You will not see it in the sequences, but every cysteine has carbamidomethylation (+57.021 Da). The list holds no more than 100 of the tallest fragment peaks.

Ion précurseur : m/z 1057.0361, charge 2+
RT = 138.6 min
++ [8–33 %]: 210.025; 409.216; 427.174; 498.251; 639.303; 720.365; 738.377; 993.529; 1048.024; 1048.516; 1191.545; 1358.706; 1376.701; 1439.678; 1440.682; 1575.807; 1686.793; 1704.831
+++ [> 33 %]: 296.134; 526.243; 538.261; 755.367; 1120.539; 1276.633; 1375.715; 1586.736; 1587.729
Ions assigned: 755.367 y7, 1120.539 y10 +HVE, 1276.633 y12 +GV, 1375.715 y13 +V, 1575.807 y15 +TV, 1704.831 y16 +E, 296.134 b3 +GTH, 409.216 b4 +L, 538.261 b5 +E, 639.303 b6 +T, 738.377 b7 +V, 993.529 b10 +VGV, 1358.706 b13 +HVE, 720.365 b7-18, 1048.024 precursor-18^2, 1048.516 precursor-17^2
Suggested sequence: GTHLETVVGVHVEPFGGYSK
Match confidence: 90%
Modified residues: none; Chemical formula: C96H145N25O29; Calculated monoisotopic mass: 2112.0640 Da; Error: -3.0 ppm; Matched intensity: 59%; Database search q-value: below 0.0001; From protein: NLPA lipoprotein (plpB, Q88CL5); Position in protein: 92-111; Taxon: Pseudomonas putida; Precursor neutral mass: 2112.058 Da; Residues the ladder does not order: G1-H3, G9-V10, H11-E13, P14-K20

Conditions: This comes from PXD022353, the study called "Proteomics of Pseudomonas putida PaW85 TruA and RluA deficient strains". Derived from Pseudomonas putida KT2440. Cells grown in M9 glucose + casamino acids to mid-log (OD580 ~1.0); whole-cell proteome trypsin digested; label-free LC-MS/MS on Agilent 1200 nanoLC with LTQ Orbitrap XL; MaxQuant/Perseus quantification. Sample conditions: strain: PaW85 (KT2440 isogenic); material: whole cells; genotype: rluA deletion; medium: M9 glucose + casamino acids; time: mid-log phase. Protease used: trypsin. MS used: LTQ Orbitrap XL.